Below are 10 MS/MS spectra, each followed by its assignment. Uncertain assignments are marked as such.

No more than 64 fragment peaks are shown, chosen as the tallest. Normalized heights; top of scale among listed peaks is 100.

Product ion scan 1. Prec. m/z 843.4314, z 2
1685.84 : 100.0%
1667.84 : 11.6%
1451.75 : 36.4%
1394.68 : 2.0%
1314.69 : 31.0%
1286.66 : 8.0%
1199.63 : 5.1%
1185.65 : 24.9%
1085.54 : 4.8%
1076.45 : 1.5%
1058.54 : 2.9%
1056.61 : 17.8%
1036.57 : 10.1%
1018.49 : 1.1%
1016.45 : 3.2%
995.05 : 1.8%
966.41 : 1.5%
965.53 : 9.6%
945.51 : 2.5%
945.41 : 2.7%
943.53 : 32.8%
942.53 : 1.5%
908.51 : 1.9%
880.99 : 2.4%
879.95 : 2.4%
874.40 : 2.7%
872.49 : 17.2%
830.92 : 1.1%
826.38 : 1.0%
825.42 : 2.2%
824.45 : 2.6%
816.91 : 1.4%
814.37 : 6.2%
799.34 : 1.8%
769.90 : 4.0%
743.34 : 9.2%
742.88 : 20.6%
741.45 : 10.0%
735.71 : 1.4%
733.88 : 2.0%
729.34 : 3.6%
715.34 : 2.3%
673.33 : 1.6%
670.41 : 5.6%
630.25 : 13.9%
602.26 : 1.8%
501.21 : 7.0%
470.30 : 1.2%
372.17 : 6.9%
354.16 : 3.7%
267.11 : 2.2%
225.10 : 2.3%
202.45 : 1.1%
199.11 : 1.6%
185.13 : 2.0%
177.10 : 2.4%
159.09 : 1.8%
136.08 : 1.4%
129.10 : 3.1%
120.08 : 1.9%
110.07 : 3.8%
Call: FSHEEIAMATVTALR[+10.0083]
Confidence: 0.99
Runners-up: none
Fragment matches: 110.07 [imm. H], 120.08 [imm. F], 185.13 [y1], 225.10 [int. SH], 267.11 [int. HE], 354.16 [b3-H2O], 372.17 [b3], 470.30 [y4], 501.21 [b4], 602.26 [a5], 630.25 [b5], 670.41 [y6], 715.34 [a6], 741.45 [y7], 743.34 [b6], 769.90 [y14^2], 814.37 [b7], 872.49 [y8], 943.53 [y9], 945.41 [b8], 1016.45 [b9], 1056.61 [y10], 1185.65 [y11], 1314.69 [y12], 1451.75 [y13], 1685.84 [prec]

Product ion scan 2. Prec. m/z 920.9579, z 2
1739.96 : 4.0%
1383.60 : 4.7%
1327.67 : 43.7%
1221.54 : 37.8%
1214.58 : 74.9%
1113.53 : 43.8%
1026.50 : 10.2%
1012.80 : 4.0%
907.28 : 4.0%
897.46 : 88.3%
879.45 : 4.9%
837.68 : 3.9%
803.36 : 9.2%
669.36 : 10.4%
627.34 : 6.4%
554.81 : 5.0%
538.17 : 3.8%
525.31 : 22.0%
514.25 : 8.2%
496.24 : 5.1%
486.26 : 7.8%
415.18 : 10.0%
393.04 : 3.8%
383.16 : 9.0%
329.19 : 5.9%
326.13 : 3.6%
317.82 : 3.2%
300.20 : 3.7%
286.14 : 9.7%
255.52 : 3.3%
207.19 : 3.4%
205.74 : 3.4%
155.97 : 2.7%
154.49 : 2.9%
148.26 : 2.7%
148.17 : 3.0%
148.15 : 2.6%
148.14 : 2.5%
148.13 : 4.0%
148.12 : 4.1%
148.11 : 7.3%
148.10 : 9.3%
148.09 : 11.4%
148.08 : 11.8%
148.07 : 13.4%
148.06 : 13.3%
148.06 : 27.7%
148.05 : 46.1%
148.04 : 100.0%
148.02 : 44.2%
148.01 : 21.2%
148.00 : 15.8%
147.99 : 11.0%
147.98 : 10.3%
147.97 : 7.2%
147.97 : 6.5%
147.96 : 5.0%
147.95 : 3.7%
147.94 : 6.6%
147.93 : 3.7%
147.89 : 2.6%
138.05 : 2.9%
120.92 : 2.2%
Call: EVDGLLTSEPMGSPVSSK[+8.0142]
Confidence: 0.90
Runners-up: none
Fragment matches: 286.14 [int. DGL], 326.13 [b3-H2O], 329.19 [y3], 383.16 [b4-H2O], 415.18 [int. TSEP], 486.26 [a5], 496.24 [b5-H2O], 514.25 [b5], 525.31 [y5], 627.34 [b6], 669.36 [y7], 879.45 [y9-H2O], 897.46 [y9], 1026.50 [y10], 1113.53 [y11], 1214.58 [y12], 1327.67 [y13]

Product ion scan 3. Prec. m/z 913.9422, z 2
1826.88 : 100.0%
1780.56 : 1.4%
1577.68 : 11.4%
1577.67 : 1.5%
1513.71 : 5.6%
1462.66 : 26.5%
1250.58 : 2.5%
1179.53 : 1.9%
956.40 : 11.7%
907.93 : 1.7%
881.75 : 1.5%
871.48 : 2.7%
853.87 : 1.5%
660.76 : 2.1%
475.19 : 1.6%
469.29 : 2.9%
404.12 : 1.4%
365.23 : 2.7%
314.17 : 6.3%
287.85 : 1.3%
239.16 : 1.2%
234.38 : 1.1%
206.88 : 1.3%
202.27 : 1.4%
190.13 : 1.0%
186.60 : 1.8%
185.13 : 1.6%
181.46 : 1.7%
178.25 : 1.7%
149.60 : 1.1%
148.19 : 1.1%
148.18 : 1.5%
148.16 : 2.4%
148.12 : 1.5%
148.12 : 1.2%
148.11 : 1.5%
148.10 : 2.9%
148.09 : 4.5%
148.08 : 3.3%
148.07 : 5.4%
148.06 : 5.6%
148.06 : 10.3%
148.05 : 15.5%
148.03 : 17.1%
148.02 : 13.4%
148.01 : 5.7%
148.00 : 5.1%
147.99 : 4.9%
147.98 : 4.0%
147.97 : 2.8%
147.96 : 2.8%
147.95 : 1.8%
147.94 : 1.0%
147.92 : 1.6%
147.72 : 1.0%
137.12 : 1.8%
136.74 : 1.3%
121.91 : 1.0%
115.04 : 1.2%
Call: IK[+8.0142]DPDASK[+8.0142]PEDWDER[+10.0083]
Confidence: 0.99
Runners-up: none
Fragment matches: 185.13 [y1], 314.17 [y2], 365.23 [b3], 871.48 [b8], 956.40 [y7], 1179.53 [y9], 1250.58 [y10], 1462.66 [y12], 1513.71 [b13], 1577.68 [y13], 1826.88 [prec]

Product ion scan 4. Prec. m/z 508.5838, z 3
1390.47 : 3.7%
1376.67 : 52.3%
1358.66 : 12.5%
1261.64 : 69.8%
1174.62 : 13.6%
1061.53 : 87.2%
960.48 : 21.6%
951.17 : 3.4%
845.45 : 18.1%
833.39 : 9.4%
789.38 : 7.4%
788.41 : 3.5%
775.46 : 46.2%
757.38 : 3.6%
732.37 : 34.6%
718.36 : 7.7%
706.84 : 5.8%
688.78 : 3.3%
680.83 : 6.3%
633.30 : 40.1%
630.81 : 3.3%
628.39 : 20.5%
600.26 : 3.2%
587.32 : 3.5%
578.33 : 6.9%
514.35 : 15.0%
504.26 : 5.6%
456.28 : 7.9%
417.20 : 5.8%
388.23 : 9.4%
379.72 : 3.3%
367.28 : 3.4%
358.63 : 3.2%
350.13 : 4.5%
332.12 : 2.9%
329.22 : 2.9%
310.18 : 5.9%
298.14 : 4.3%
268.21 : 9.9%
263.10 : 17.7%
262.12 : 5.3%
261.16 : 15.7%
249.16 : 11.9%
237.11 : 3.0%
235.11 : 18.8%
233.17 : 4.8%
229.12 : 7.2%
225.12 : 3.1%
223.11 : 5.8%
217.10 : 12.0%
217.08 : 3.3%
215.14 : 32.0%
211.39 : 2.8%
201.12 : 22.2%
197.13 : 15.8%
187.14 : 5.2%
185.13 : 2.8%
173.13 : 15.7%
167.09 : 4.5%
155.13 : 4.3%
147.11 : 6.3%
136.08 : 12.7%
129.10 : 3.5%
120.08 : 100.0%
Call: FDSLTDLVEH[+57.0215]YK
Confidence: 0.75
Runners-up: none
Fragment matches: 120.08 [imm. F], 129.10 [y1-H2O], 136.08 [imm. Y], 147.11 [y1], 173.13 [int. SL-CO], 187.14 [int. LT-CO], 197.13 [int. LT-H2O], 201.12 [int. SL], 215.14 [int. LT], 217.08 [int. TD], 229.12 [int. DL], 235.11 [a2], 263.10 [b2], 310.18 [y2], 332.12 [b3-H2O], 350.13 [b3], 417.20 [int. DSLT], 504.26 [y3], 633.30 [y4], 732.37 [y5], 845.45 [y6], 960.48 [y7], 1061.53 [y8], 1174.62 [y9], 1261.64 [y10], 1358.66 [y11-H2O], 1376.67 [y11]

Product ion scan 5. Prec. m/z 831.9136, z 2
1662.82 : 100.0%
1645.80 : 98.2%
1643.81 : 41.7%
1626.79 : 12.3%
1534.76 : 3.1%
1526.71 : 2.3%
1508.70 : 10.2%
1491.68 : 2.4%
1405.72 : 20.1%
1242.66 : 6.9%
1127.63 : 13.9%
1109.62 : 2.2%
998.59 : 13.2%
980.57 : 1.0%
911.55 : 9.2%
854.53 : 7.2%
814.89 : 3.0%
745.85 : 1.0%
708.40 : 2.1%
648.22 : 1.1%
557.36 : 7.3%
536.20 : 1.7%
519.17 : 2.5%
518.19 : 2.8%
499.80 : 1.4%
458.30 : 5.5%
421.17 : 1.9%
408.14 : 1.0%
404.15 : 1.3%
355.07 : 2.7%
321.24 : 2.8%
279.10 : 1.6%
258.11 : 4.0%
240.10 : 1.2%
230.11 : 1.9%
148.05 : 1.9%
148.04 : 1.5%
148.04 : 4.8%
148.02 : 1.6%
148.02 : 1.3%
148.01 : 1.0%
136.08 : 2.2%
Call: QEYDESGPSIVHR[+10.0083]K[+8.0142]
Confidence: 0.99
Runners-up: none
Fragment matches: 136.08 [imm. Y], 230.11 [a2], 240.10 [b2-H2O], 258.11 [b2], 321.24 [y2], 404.15 [b3-NH3], 408.14 [int. EYD], 421.17 [b3], 458.30 [y3], 499.80 [y9^2], 518.19 [b4-H2O], 519.17 [b4-NH3], 536.20 [b4], 557.36 [y4], 648.22 [b5-NH3], 745.85 [b13-H2O^2], 854.53 [y7], 911.55 [y8], 980.57 [y9-H2O], 998.59 [y9], 1109.62 [y10-H2O], 1127.63 [y10], 1242.66 [y11], 1405.72 [y12], 1491.68 [b13-NH3], 1508.70 [b13], 1534.76 [y13], 1662.82 [prec]

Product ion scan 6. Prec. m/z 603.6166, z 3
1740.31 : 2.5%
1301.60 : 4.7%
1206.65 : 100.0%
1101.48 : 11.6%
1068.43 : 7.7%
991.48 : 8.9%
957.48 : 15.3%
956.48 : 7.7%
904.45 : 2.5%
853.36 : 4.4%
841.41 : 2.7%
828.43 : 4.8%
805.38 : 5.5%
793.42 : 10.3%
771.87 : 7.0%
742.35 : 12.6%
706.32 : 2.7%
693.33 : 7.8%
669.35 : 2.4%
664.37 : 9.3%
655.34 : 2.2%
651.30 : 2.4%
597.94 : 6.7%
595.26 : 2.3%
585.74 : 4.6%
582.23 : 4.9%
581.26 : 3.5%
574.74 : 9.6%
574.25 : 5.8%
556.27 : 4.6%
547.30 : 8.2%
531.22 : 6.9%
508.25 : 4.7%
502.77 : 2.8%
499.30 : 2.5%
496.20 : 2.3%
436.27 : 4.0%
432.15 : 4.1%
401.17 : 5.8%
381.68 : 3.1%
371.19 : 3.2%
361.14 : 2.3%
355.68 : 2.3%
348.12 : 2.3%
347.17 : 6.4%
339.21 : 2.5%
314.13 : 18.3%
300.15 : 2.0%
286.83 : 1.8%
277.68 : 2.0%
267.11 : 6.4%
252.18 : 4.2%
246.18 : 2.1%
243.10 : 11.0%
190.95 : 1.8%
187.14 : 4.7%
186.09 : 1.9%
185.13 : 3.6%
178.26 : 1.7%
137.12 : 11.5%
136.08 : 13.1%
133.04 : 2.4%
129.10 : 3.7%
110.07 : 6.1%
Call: HELQANC[+57.0215]YEEVK[+8.0142]DR[+10.0083]
Confidence: 0.99
Runners-up: none
Fragment matches: 110.07 [imm. H], 133.04 [imm. C(cam)], 136.08 [imm. Y], 185.13 [y1], 267.11 [b2], 300.15 [y2], 347.17 [b6^2], 371.19 [int. ELQ], 436.27 [y3], 508.25 [b4], 597.94 [prec-NH3^3], 651.30 [y10^2], 664.37 [y5], 693.33 [b6], 706.32 [y11-H2O^2], 771.87 [y12^2], 793.42 [y6], 853.36 [b7], 956.48 [y7], 1301.60 [y10]

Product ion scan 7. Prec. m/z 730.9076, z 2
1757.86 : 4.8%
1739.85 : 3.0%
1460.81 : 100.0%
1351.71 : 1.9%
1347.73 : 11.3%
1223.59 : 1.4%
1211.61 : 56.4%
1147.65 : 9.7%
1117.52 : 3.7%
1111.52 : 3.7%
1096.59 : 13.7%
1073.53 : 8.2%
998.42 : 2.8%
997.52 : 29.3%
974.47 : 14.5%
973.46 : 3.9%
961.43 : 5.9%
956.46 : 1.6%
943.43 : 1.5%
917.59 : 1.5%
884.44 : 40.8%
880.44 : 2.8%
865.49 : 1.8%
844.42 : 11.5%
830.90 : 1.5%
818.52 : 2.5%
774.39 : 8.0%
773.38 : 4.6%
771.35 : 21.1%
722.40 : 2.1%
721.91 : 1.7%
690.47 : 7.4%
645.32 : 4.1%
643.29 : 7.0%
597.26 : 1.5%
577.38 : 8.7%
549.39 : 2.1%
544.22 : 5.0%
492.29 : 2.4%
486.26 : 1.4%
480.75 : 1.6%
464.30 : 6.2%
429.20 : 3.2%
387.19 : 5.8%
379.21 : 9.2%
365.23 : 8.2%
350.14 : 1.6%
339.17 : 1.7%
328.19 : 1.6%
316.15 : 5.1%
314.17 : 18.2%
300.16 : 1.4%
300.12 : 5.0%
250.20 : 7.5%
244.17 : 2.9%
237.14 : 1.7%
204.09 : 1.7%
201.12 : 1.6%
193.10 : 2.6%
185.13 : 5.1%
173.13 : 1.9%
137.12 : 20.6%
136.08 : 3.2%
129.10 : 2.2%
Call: LK[+8.0142]DVLLQVDDER[+10.0083]
Confidence: 0.99
Runners-up: none
Fragment matches: 185.13 [y1], 250.20 [b2], 314.17 [y2], 328.19 [int. DVL], 365.23 [b3], 429.20 [y3], 464.30 [b4], 544.22 [y4], 549.39 [a5], 577.38 [b5], 643.29 [y5], 690.47 [b6], 721.91 [prec-H2O^2], 722.40 [prec-NH3^2], 771.35 [y6], 818.52 [b7], 884.44 [y7], 917.59 [b8], 997.52 [y8], 1096.59 [y9], 1147.65 [b10], 1211.61 [y10], 1347.73 [y11], 1460.81 [prec]

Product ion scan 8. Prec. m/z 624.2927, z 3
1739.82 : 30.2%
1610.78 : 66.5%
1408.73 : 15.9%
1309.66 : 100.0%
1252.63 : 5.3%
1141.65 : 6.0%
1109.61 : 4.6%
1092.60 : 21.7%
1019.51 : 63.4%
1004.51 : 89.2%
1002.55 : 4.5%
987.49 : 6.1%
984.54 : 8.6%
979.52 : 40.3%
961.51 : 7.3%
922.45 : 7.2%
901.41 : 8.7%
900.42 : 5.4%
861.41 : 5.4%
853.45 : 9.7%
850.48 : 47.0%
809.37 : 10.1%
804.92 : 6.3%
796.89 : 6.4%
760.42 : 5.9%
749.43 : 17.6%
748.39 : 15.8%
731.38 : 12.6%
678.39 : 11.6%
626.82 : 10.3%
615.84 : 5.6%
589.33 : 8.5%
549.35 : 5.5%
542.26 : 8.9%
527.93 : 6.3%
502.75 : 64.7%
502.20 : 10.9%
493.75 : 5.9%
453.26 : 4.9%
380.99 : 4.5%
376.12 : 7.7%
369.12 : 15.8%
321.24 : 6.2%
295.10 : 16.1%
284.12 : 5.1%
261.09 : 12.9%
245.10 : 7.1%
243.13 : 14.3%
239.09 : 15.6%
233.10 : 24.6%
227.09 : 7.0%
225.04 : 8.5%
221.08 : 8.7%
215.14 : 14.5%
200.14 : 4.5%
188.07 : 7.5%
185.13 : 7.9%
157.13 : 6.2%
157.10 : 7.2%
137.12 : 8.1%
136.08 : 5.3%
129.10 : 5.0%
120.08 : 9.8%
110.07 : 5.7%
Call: MEDSVGC[+57.0215]LETAEEVK[+8.0142]R[+10.0083]
Confidence: 0.99
Runners-up: none
Fragment matches: 129.10 [int. VG-CO], 157.10 [int. VG], 185.13 [y1], 215.14 [int. LE-CO], 233.10 [a2], 243.13 [int. LE], 261.09 [b2], 321.24 [y2], 376.12 [b3], 549.35 [y4], 626.82 [y10^2], 678.39 [y5], 748.39 [y13^2], 749.43 [y6], 796.89 [y14-H2O^2], 850.48 [y7], 861.41 [y15-H2O^2], 961.51 [y8-H2O], 979.52 [y8], 1092.60 [y9], 1252.63 [y10], 1309.66 [y11], 1408.73 [y12], 1610.78 [y14], 1739.82 [y15]

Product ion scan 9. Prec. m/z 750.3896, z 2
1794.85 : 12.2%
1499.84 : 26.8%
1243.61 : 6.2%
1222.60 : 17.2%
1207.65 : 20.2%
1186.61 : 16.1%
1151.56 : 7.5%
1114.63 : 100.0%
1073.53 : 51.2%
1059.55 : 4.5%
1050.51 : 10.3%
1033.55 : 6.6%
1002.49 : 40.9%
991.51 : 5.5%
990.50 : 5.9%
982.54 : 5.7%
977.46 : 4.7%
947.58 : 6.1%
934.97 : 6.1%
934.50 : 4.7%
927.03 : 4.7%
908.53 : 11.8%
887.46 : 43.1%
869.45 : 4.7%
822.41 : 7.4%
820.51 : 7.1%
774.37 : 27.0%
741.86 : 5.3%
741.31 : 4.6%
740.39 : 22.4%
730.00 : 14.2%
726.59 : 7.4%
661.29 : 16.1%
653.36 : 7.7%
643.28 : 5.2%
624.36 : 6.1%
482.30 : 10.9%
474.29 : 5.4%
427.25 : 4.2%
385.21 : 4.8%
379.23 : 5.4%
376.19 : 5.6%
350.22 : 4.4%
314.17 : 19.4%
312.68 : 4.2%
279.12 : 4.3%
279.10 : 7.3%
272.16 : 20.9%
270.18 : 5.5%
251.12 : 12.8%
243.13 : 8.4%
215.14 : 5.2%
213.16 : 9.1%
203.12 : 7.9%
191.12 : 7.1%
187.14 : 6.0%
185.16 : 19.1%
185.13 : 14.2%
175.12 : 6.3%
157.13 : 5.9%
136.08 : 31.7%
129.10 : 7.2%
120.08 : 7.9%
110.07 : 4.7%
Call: ALEIADFSGNPLSR[+10.0083]
Confidence: 0.99
Runners-up: none
Fragment matches: 120.08 [imm. F], 157.13 [a2], 185.13 [b2], 272.16 [y2], 314.17 [b3], 427.25 [b4], 482.30 [y4], 653.36 [y6], 740.39 [y7], 869.45 [y8-H2O], 887.46 [y8], 1002.49 [y9], 1073.53 [y10], 1186.61 [y11]

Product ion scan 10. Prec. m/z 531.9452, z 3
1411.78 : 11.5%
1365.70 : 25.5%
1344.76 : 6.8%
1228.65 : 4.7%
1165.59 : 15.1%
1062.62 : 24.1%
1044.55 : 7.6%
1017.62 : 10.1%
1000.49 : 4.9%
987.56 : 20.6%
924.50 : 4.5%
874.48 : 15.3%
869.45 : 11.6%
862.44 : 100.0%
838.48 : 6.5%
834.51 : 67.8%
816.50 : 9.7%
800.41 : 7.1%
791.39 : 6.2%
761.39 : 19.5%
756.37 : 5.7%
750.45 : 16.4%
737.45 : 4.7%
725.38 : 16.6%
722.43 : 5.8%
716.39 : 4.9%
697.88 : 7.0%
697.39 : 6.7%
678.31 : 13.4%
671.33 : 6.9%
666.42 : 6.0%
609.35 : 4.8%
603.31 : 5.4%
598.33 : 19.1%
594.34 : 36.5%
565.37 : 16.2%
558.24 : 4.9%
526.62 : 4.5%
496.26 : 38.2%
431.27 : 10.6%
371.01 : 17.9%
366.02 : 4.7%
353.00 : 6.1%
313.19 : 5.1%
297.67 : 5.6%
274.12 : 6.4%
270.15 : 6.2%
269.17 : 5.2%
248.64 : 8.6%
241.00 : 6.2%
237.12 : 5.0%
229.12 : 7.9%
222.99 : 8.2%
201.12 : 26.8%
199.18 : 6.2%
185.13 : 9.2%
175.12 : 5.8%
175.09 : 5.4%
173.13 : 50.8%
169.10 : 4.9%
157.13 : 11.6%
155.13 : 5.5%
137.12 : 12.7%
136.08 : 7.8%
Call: LDHKFDLMYAK[+57.0215]R
Confidence: 0.75
Runners-up: none
Fragment matches: 136.08 [imm. Y], 175.12 [y1], 201.12 [a2], 229.12 [b2], 297.67 [y4^2], 431.27 [y3], 594.34 [y4], 725.38 [y5], 756.37 [b6], 869.45 [b7], 1000.49 [b8], 1228.65 [y9], 1365.70 [y10]

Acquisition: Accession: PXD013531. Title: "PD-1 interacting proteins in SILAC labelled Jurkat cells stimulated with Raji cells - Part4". Sample origin: Homo sapiens. The peptides come from proteins digested with trypsin. Instrument for these spectra: Orbitrap Fusion Lumos. Multiply charged fragments may be listed at their singly charged m/z, since the data were charge-deconvoluted.